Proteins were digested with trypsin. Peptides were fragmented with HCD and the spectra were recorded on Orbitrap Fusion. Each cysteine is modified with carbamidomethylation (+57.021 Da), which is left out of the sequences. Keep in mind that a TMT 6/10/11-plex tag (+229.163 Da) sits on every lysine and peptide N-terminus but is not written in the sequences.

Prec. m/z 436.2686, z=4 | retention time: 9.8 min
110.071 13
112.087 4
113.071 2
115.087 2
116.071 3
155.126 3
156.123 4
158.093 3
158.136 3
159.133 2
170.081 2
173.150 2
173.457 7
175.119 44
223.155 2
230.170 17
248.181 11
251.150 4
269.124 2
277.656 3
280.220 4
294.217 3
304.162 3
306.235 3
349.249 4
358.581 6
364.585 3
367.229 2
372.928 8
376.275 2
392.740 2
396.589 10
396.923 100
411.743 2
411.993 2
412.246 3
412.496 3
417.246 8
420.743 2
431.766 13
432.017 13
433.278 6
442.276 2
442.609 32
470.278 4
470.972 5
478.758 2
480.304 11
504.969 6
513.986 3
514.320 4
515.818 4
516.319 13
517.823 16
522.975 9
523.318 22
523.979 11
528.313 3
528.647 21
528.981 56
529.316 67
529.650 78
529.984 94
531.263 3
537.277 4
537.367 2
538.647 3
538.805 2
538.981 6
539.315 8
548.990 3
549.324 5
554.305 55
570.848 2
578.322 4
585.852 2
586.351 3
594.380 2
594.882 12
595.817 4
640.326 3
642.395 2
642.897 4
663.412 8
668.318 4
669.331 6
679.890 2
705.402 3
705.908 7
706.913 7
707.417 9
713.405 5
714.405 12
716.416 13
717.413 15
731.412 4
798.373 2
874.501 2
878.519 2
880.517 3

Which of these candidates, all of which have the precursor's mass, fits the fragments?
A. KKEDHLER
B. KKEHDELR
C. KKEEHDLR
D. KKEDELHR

A: KKEDHLER. b and y ion matches: 17 for A, 11 for B, 8 for C and 12 for D.

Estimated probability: 99%
Interpreted peaks: 396.923 -> b4³⁺ | 554.305 -> y4 | 175.119 -> y1 | 442.609 -> b5³⁺ | 523.318 -> b7³⁺ | 230.170 -> intact tag | 432.017 -> precursor-NH3⁴⁺ | 431.766 -> precursor-H2O⁴⁺ | 110.071 -> immonium H | 594.882 -> b4²⁺ | 480.304 -> b6³⁺ | 663.412 -> b5²⁺ | 417.246 -> y3 | 358.581 -> b3³⁺ | 669.331 -> y5 | 112.087 -> immonium R-NH3 | 578.322 -> y7²⁺ | 537.277 -> y4-NH3 | 304.162 -> y2 | 158.093 -> y1-NH3 | 294.217 -> b1²⁺ | 277.656 -> y4²⁺ | 798.373 -> y6 | 537.367 -> b3²⁺